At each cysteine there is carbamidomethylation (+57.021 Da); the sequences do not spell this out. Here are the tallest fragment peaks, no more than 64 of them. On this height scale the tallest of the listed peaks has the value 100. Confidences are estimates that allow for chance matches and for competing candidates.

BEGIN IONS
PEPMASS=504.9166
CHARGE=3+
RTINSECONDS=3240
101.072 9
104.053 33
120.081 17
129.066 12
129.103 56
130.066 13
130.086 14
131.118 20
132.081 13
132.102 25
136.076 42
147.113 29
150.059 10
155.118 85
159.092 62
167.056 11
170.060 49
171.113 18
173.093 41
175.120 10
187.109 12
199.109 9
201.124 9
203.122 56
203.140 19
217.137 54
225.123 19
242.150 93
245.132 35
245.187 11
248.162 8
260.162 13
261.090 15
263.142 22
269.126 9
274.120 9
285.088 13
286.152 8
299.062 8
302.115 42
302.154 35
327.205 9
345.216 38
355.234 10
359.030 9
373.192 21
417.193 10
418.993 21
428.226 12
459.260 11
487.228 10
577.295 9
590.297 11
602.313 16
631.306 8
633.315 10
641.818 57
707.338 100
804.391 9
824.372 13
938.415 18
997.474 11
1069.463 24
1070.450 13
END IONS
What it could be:
  VMERPFYMNPTK (prob. 99%)
Precursor error: +1.0 ppm
Explained intensity: 34%
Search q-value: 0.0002
From protein: ATP-dependent Clp protease proteolytic subunit (AXG93_1433s1320, A0A176WA01)
Protein positions: 277-288
Organism: Marchantia polymorpha
Observed mass: 1511.728 Da
Order not shown by the fragments: P5-Y7
Peak identities: 104.053: immonium M | 120.081: immonium F | 129.103: y1-H2O | 130.086: y1-NH3 | 136.076: immonium Y | 147.113: y1 | 203.122: a2 | 248.162: y2 | 327.205: y3-H2O | 345.216: y3 | 417.193: int MER | 459.260: y4 | 577.295: y9^2 | 590.297: y5 | 641.818: y10^2 | 707.338: y11^2 | 997.474: y8

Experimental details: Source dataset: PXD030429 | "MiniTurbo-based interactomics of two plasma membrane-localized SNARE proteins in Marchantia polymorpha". The sample under study is from Marchantia polymorpha. Proteins were subjected to digestion with trypsin. How were the spectra acquired? On Q Exactive, using HCD.